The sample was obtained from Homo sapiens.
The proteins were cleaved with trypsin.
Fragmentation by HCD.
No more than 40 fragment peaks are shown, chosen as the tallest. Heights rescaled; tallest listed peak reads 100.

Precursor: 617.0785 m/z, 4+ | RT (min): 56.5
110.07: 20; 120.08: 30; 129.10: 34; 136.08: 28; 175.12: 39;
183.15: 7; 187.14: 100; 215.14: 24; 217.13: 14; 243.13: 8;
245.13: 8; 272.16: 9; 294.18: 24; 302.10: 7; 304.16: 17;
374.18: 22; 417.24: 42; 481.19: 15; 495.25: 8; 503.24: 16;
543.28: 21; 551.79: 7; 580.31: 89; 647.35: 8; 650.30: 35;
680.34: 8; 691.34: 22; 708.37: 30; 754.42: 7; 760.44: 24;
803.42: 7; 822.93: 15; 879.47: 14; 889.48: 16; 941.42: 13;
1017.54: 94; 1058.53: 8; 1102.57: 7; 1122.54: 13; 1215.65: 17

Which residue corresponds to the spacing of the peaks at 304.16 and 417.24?
The separation is 113.08, consistent with leucine or isoleucine (L/I) at residue mass 113.08.

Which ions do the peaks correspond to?
imm(H) = 110.07, imm(F) = 120.08, imm(Y) = 136.08, y1 = 175.12, LE-CO internal = 215.14, FP-CO internal = 217.13, LE internal = 243.13, FP internal = 245.13, DEG internal = 302.10, y2 = 304.16, b6++ = 374.18, y3 = 417.24, b8++ = 495.25, b4 = 503.24, b9-NH3++ = 543.28, b9++ = 551.79, y4 = 580.31, b5 = 650.30, y5-NH3 = 691.34, y5 = 708.37, y13++ = 803.42, b14++ = 822.93, b15++ = 879.47, b9 = 1102.57, y9 = 1122.54, b10 = 1215.65

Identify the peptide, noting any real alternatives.
N[Deamidated]LHHFPLELLKDEGLQYLER
Probability: 99%

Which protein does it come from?
Leucine-rich repeat-containing protein 28 (LRRC28, Q86X40), residues 26 to 45.

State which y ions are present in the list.
y1, y2, y3, y4, y5, y9 and y13.

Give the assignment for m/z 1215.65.
The ion b10 gives the peak at m/z 1215.65; it corresponds to the first 10 residues (NLHHFPLELL), charge 1+.

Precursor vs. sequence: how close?
Calculated m/z 617.0760 implies an error of +4.0 ppm.